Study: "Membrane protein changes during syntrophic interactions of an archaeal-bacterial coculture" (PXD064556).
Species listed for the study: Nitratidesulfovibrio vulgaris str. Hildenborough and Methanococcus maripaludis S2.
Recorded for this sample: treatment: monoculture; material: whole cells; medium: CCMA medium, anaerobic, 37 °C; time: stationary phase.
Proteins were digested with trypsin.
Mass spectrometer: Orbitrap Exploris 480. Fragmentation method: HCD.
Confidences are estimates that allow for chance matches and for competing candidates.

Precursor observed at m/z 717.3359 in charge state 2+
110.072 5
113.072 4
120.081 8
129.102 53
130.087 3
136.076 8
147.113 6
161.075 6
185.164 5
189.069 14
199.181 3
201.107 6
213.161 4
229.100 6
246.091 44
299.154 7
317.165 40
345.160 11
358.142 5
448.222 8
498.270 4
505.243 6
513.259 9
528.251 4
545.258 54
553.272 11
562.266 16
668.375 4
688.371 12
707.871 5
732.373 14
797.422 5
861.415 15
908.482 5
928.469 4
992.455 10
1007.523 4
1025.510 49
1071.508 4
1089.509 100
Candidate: GMGVPMEGLGGPM[Oxidation]GK
Match probability: 85%
Could also be: GMGVPMEGLGGP[Oxidation]MGK - 10%
Chemical formula: C59H100N16O19S3; Mass error: +4.2 ppm; Matched intensity: 84%; Cleavages seen: 10 of 14; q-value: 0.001; Source protein: Heat shock protein Hsp20 (hsp20, Q6LZE5); Residues: 18-32; Precursor neutral mass: 1432.657 Da; Cleavage: one end was not made by the enzyme
Annotated peaks for the leading candidate:
110.072 5 n/a
113.072 4 n/a
120.081 8 n/a
129.102 53 y1-H2O
130.087 3 y1-NH3
136.076 8 n/a
147.113 6 y1
161.075 6 a2
185.164 5 n/a
189.069 14 b2
199.181 3 n/a
201.107 6 int. PM-CO
213.161 4 n/a
229.100 6 int. PM
246.091 44 b3
299.154 7 n/a
317.165 40 a4
345.160 11 b4
358.142 5 int. PME
448.222 8 y4
498.270 4 y6-CH4SO
505.243 6 y5
513.259 9 y11-CH4SO(2+)
528.251 4 int. PMEGL
545.258 54 y11(2+)
553.272 11 n/a
562.266 16 y6
668.375 4 y8-CH4SO
688.371 12 n/a
707.871 5 n/a
732.373 14 y8
797.422 5 n/a
861.415 15 y9
908.482 5 n/a
928.469 4 n/a
992.455 10 y10
1007.523 4 n/a
1025.510 49 y11-CH4SO
1071.508 4 y11-H2O
1089.509 100 y11